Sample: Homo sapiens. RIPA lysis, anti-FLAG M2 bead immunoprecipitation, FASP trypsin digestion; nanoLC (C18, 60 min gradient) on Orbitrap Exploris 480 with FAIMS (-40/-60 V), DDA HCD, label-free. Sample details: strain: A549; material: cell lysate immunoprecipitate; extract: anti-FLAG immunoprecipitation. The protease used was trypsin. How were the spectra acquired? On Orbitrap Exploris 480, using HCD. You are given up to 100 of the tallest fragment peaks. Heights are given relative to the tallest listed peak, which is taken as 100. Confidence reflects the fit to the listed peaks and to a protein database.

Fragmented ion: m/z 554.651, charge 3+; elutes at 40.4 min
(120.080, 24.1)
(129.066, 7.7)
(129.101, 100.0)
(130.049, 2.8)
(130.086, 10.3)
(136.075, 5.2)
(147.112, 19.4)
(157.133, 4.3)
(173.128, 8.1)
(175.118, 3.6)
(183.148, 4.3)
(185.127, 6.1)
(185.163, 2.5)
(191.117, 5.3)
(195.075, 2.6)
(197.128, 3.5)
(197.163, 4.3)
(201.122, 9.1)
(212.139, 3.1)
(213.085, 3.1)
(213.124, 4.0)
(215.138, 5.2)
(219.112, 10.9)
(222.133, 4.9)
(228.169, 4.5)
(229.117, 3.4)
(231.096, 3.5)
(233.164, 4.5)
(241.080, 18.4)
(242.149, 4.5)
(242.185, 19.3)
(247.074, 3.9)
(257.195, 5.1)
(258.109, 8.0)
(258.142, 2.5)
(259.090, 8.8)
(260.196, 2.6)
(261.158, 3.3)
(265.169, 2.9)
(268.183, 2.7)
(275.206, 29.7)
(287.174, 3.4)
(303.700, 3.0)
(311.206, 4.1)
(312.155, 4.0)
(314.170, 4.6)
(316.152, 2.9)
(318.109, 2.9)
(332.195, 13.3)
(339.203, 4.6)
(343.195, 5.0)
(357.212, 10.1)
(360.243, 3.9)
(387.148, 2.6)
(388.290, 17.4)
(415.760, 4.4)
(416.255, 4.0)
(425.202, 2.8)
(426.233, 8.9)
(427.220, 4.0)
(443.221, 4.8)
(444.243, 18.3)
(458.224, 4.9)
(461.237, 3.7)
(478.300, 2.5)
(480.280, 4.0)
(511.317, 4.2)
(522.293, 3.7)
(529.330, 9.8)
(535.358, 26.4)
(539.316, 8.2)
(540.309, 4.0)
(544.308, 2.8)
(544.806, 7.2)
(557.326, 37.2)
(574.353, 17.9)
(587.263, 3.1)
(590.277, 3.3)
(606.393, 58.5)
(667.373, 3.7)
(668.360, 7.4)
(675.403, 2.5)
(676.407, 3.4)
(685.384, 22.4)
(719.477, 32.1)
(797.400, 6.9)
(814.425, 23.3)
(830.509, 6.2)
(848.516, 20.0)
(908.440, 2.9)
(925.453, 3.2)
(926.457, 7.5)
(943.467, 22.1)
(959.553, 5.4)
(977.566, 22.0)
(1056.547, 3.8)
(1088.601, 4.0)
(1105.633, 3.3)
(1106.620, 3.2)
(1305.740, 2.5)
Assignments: 147.112 is y1, 275.206 is y2, 388.290 is y3, 535.358 is y4, 268.183 is y4²⁺, 606.393 is y5, 303.700 is y5²⁺, 719.477 is y6, 360.243 is y6²⁺, 848.516 is y7, 977.566 is y8, 1305.740 is y11, 228.169 is b2, 357.212 is b3, 444.243 is b4, 557.326 is b5, 685.384 is b6, 343.195 is b6²⁺, 814.425 is b7, 943.467 is b8, 1056.547 is b9, 129.101 is y1-H2O, 130.086 is y1-NH3, 257.195 is y2-H2O, 830.509 is y7-H2O, 415.760 is y7-H2O²⁺, 416.255 is y7-NH3²⁺, 959.553 is y8-H2O, 480.280 is y8-H2O²⁺, 1088.601 is y9-NH3, 544.308 is y9-H2O²⁺, 339.203 is b3-H2O, 426.233 is b4-H2O, 427.220 is b4-NH3, 539.316 is b5-H2O, 667.373 is b6-H2O, 668.360 is b6-NH3, 797.400 is b7-NH3, 925.453 is b8-H2O, 529.330 is a5, 157.133 is int IA-CO, 173.128 is int SL-CO, 185.127 is int IA, 191.117 is int AF-CO, 201.122 is int SL, 219.112 is int AF, 229.117 is int VE, 231.096 is int EE-CO, 233.164 is int FL-CO, 241.080 is int EE-H2O, 242.149 is int LQ, 242.185 is int LK, 258.109 is int QE, 259.090 is int EE, 261.158 is int FL, 314.170 is int EIA, 332.195 is int IAF, 387.148 is int QEE, 458.224 is int ESLQ, 461.237 is int EIAF, 120.080 is imm. F
Proposed peptide: KVESLQEEIAFLKK (99%)
Elemental formula: C76H128N18O23 | Matched intensity: 82% | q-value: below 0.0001 | From protein: Vimentin (VIM, P08670) | Species: Homo sapiens | Neutral mass: 1660.931 Da